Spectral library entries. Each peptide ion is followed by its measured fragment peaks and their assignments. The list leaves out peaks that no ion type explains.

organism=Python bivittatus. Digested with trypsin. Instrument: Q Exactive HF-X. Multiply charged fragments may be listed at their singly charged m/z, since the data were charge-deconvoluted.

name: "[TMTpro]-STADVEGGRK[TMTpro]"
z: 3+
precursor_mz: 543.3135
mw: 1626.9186
peaks:
  1627.926: 100  # prec
  949.574: 46  # y6
  679.358: 41  # b4
  721.463: 24  # y4
  564.335: 11  # b3
  305.214: 10  # cleaved tag
  451.320: 9  # y1
  778.426: 8  # b5
  907.472: 8  # b6
  704.437: 6  # y4-17
  392.246: 6  # b1
  1064.606: 4  # y7
  1236.689: 4  # y9
  1135.636: 3  # y8
  589.311: 3  # b9(2+)
  833.478: 3  # y5-17
  493.294: 3  # b2
  850.506: 3  # y5
Probability: 0.99

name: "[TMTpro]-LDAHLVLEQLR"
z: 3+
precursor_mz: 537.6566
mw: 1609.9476
peaks:
  110.071: 100  # immonium H
  604.362: 60  # b3
  741.420: 46  # b4
  757.456: 43  # y6
  533.325: 37  # b2
  870.540: 29  # y7
  658.388: 28  # y5
  713.425: 22  # a4
  175.119: 13  # y1
  209.103: 11  # int AH
  545.304: 9  # y4
  854.505: 9  # b5
  416.261: 8  # y3
  1007.599: 5  # y8
  576.368: 5  # a3
  322.187: 4  # int AHL
  185.165: 4  # int LV-28
  371.193: 4  # int LEQ
  158.092: 4  # y1-17
  181.108: 4  # int AH-28
  418.298: 4  # b1
  213.159: 3  # int LV
  953.574: 3  # b6
  271.176: 3  # y2-17
  251.150: 3  # int HL
  223.155: 3  # int HL-28
  1078.636: 3  # y9
  1193.662: 2  # y10
  826.509: 2  # a5
  399.235: 2  # y3-17
  258.108: 2  # int EQ
  288.203: 2  # y2
  1610.953: 2  # prec
  243.134: 1  # int LE
  641.361: 1  # y5-17
  240.098: 1  # int EQ-18
  853.510: 1  # y7-17
  305.214: 1  # cleaved tag
  470.261: 1  # int VLEQ
  353.181: 1  # int LEQ-18
  723.409: 1  # b4-18
  390.303: 1  # a1
  112.087: 1  # immonium R-17
  740.430: 1  # y6-17
Probability: 0.99

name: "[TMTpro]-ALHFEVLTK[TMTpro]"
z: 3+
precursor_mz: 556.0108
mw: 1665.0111
peaks:
  626.394: 100  # b3
  489.335: 68  # b2
  110.072: 66  # immonium H
  902.505: 63  # b5
  552.368: 33  # y2
  120.081: 28  # immonium F
  773.462: 23  # b4
  665.452: 23  # y3
  451.320: 21  # y1
  376.251: 20  # b1
  598.399: 17  # a3
  874.510: 11  # a5
  277.118: 11  # int FE
  764.520: 11  # y4
  1001.573: 10  # b6
  745.468: 6  # a4
  973.578: 6  # a6
  305.214: 6  # cleaved tag
  893.564: 5  # y5
  249.123: 5  # int FE-28
  461.340: 4  # a2
  376.187: 3  # int FEV
  1040.632: 3  # y6
  285.135: 3  # int HF
  396.166: 2  # int HFE-18
  1666.008: 2  # prec
  348.256: 2  # a1
  875.553: 1  # y5-18
  647.438: 1  # y3-18
  257.140: 1  # int HF-28
  534.358: 1  # y2-18
  251.151: 1  # int LH
  414.177: 1  # int HFE
Probability: 0.99

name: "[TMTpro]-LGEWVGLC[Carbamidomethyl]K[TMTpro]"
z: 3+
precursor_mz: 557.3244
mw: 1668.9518
peaks:
  611.350: 100  # y2
  604.362: 84  # b3
  790.442: 83  # b4
  451.320: 50  # y1
  159.092: 41  # immonium W
  946.531: 38  # b6
  781.456: 36  # y4
  418.298: 17  # b1
  143.118: 14  # int GL-28
  889.510: 14  # b5
  475.320: 10  # b2
  305.214: 10  # cleaved tag
  576.368: 10  # a3
  724.434: 9  # y3
  594.323: 8  # y2-17
  772.430: 5  # b4-18
  861.515: 4  # a5
  763.449: 4  # y4-18
  762.445: 3  # a4
  390.303: 3  # a1
  171.113: 3  # int GL
  1059.615: 2  # b7
  880.523: 2  # y5
  157.097: 2  # int VG
  226.163: 2  # y1(2+)
  331.143: 1  # int GLC[Carbamidomethyl]
  593.340: 1  # y2-18
  274.122: 1  # int LC[Carbamidomethyl]
Probability: 0.99